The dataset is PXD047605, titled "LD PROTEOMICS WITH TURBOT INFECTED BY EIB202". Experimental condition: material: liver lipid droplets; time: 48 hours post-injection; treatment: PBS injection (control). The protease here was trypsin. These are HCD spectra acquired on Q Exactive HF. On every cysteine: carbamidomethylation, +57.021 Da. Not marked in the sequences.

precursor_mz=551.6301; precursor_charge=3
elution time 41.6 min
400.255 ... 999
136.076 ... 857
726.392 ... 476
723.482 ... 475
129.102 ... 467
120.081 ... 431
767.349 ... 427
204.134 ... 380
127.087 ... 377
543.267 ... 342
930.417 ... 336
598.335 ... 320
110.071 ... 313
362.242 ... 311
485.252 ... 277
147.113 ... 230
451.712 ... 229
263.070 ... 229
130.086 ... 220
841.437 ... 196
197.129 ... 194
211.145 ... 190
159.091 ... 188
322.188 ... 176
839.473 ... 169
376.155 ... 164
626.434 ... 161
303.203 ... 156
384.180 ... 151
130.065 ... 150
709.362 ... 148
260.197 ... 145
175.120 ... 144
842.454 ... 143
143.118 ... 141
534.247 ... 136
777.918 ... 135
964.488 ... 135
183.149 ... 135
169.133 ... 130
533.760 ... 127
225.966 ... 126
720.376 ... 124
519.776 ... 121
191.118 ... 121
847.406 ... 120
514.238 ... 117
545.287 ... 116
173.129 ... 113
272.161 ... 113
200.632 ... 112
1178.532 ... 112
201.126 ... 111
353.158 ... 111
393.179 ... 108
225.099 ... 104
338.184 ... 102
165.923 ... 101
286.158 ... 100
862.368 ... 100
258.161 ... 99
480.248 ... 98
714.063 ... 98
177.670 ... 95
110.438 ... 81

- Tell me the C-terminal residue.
  Lysine, i.e. K.

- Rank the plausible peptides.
  VWSHQEYPLIPVGK 99%

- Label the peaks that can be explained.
    400.255 y4+
  136.076 Imm-Y
  723.482 y7+
  129.102 y1-H2O+
  767.349 b6+
  204.134 y2+
  930.417 b7+
  110.071 Imm-H
  362.242 y7++
  147.113 y1+
  130.086 y1-NH3+
  197.129 int(PV)
  211.145 int(PL)
  159.091 Imm-W
  626.434 y6+
  303.203 y3+
  384.180 b6++
  183.149 int(PL-CO)
  169.133 int(PV-CO)
  514.238 b8++
  200.632 y4++
  353.158 int(SHQ)
  225.099 int(SH)
  286.158 b2+
  258.161 a2+